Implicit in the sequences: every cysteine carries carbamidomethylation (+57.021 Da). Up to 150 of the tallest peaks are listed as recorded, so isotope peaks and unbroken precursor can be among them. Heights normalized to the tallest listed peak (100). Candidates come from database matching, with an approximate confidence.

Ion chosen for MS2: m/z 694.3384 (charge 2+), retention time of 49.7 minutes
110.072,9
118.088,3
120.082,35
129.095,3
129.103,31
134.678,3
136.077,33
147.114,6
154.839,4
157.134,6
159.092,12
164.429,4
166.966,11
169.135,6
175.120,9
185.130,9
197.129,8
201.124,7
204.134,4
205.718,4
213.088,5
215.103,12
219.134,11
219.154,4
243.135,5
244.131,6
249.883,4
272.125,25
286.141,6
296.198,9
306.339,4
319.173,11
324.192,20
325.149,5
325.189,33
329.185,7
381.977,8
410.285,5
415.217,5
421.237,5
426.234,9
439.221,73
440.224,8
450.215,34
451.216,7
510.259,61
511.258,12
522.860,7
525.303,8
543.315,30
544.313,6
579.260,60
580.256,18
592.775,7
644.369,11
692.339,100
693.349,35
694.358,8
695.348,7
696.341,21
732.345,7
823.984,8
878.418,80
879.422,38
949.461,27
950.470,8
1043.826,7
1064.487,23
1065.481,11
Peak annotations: imm(W) 159.09, y1 175.12, a2 197.13, internal VD 215.10, internal IE 243.14, internal VDA 286.14, a3 296.20, y3 319.17, b3 324.19, b4 439.22, b4 iso1 440.22, y4 450.22, y4 iso1 451.22, b5 510.26, b5 iso1 511.26, y5 579.26, y6 692.34, b6 696.34, y7 878.42, y7 iso1 879.42, y8 949.46, y8 iso1 950.47, y9 1064.49, y9 iso1 1065.48
ID: (pyro)-QLVDAWIEMGSR, near certain
Modified residues: cyclisation to pyroglutamate on the N-terminus
Chemical formula: C61H94N16O19S
Monoisotopic mass: 1386.6602 Da
Error: +1.5 ppm
Cleavages seen: 8 of 11
Neutral mass: 1386.662 Da

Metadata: Sample source (organism): Homo sapiens. Proteins were subjected to digestion with trypsin. Dissociation method: HCD.